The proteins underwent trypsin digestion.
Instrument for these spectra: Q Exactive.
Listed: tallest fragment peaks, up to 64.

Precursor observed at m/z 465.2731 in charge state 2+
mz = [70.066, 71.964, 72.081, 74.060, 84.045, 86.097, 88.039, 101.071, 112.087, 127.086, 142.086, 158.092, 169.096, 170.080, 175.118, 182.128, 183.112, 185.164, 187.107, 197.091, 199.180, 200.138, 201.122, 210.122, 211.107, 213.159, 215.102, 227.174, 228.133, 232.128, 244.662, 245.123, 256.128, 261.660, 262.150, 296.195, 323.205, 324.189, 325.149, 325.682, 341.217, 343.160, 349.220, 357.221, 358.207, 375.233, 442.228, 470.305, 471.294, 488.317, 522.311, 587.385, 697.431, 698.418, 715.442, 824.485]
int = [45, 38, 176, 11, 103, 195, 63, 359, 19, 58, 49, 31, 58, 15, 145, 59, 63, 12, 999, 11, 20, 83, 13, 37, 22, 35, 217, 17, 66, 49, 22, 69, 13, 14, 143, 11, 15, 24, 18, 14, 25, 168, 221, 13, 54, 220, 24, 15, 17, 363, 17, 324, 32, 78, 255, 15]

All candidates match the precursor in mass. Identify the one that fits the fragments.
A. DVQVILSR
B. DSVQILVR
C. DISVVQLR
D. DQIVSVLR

Candidate A.

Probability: 99%
Identified fragments:
72.081: immonium V
84.045: immonium Q-NH3
86.097: immonium L/I
88.039: a1
101.071: immonium Q
112.087: immonium R-NH3
158.092: y1-NH3
175.118: y1
183.112: internal-LS-H2O
185.164: internal-VI-CO
187.107: a2
197.091: b2-H2O
199.180: internal-IL-CO
200.138: internal-VQ-CO
201.122: internal-LS
213.159: internal-VI
215.102: b2
227.174: internal-IL
228.133: internal-VQ
244.662: y4^2+
245.123: y2-NH3
262.150: y2
325.149: b3-H2O
341.217: internal-QVI
343.160: b3
349.220: y6-H2O^2+
357.221: y3-H2O
358.207: y3-NH3
375.233: y3
442.228: b4
470.305: y4-H2O
471.294: y4-NH3
488.317: y4
587.385: y5
697.431: y6-H2O
698.418: y6-NH3
715.442: y6